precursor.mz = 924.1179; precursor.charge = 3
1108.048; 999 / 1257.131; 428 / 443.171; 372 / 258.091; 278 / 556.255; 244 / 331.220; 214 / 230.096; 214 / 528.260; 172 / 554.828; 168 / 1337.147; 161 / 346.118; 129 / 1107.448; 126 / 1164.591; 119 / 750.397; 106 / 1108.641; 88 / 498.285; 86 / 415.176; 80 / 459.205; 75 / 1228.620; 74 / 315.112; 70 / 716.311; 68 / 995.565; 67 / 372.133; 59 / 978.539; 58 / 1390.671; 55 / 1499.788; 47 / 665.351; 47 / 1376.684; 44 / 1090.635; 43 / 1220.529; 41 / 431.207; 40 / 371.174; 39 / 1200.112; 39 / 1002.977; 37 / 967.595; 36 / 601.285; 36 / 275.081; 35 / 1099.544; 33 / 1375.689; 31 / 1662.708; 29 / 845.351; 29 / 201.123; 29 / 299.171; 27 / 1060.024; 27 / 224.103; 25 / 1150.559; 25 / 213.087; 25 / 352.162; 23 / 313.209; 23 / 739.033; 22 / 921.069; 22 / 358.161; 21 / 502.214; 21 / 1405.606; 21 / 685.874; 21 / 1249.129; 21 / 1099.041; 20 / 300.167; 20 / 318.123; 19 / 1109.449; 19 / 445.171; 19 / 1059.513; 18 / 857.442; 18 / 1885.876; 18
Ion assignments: {"y2+": 331.220, "y8+": 995.565, "y8++": 498.285, "y9+": 1108.641, "y9++": 554.828, "y11++": 685.874, "y12+": 1499.788, "y12++": 750.397, "y14++": 857.442, "y16++": 1002.977, "y17++": 1059.513, "y18++": 1108.048, "y19++": 1164.591, "y20++": 1200.112, "y21++": 1228.620, "y22++": 1257.131, "y23++": 1337.147, "b2+": 258.091, "b3+": 315.112, "b4+": 372.133, "b5+": 443.171, "b6+": 556.255, "b15+": 1662.708, "y2-H2O+": 313.209, "y8-NH3+": 978.539, "y9-H2O+": 1090.635, "y18-H2O++": 1099.041, "y18-NH3++": 1099.544, "a2+": 230.096, "a5+": 415.176, "a6+": 528.260, "int. C[Carbamidomethyl]GG": 275.081, "int. GGAI": 299.171, "int. C[Carbamidomethyl]GGA": 346.118, "int. PLC[Carbamidomethyl]": 371.174, "int. PLC[Carbamidomethyl]M": 502.214, "int. PLC[Carbamidomethyl]MV": 601.285, "int. PPEIID": 665.351, "int. PLC[Carbamidomethyl]MVD": 716.311, "y17++ M+1": 1060.024}
Putative peptide: PC[Carbamidomethyl]GGAIPLC[Carbamidomethyl]MVDEFDLPPEIIDRR (very strong, 99%)
Modified residues: carbamidomethylation on C2 and carbamidomethylation on C9 | Elemental formula: C120H192N32O37S3 | Monoisotopic mass: 2769.3288 Da | Precursor error: +1.1 ppm | Share of listed intensity explained: 86% | Backbone bonds with an ion: 14 of 23 | Protein: Geranylgeranyl diphosphate reductase (chlP, Q55087) | Protein's organism: Synechocystis sp. | Precursor neutral mass: 2769.332 Da | Residues the ladder does not order: C9-M10, V11-D12, F14-D15, P17-D22

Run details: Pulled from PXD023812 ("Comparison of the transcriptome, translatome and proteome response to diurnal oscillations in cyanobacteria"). The sample was sourced from Synechocystis sp. PCC 6803 substr. GT-I. Conditions of this sample: strain: PCC 6803 substrain GT-I; material: cells; medium: BG-11; setting: turbidostat photobioreactor, artificial day-night light regime, 7% CO2. Digested with trypsin. MS instrument: Q Exactive HF | fragmentation: HCD.